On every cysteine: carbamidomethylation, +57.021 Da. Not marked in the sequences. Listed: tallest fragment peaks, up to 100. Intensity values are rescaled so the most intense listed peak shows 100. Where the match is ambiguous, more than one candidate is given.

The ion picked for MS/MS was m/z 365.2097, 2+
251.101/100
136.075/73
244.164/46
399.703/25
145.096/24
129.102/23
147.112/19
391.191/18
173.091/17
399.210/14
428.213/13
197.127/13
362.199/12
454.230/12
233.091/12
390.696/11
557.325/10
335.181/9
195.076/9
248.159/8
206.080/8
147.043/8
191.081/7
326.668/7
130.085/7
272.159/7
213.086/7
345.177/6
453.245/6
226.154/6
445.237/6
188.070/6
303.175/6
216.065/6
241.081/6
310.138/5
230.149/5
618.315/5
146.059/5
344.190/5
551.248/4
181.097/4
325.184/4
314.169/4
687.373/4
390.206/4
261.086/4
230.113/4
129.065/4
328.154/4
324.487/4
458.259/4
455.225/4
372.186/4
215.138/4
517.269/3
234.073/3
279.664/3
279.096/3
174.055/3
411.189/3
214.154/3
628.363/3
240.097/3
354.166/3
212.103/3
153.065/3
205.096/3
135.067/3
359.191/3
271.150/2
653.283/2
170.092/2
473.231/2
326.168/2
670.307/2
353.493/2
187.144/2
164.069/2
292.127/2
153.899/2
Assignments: 244.164 = y2 | 145.096 = a2 | 129.102 = y1-H2O | 147.112 = y1 | 173.091 = b2 | 557.325 = y5 | 130.085 = y1-NH3 | 272.159 = b3 | 226.154 = y2-H2O | 458.259 = y4 | 628.363 = y6 | 359.191 = y3
Call: TAVVDPK (99%)
Molecular formula: C32H56N8O11
Precursor mass error: -2.7 ppm
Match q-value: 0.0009
Species: Caenorhabditis elegans
Precursor neutral mass: 728.405 Da

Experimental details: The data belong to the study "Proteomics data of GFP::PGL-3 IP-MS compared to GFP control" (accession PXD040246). Biological source: Caenorhabditis elegans. Recorded for this sample: material: embryos; treatment: heat stress (26 °C); extract: GFP-Trap immunoprecipitation. The proteins were cleaved with trypsin. MS/MS on Orbitrap Exploris 480, fragmentation by HCD.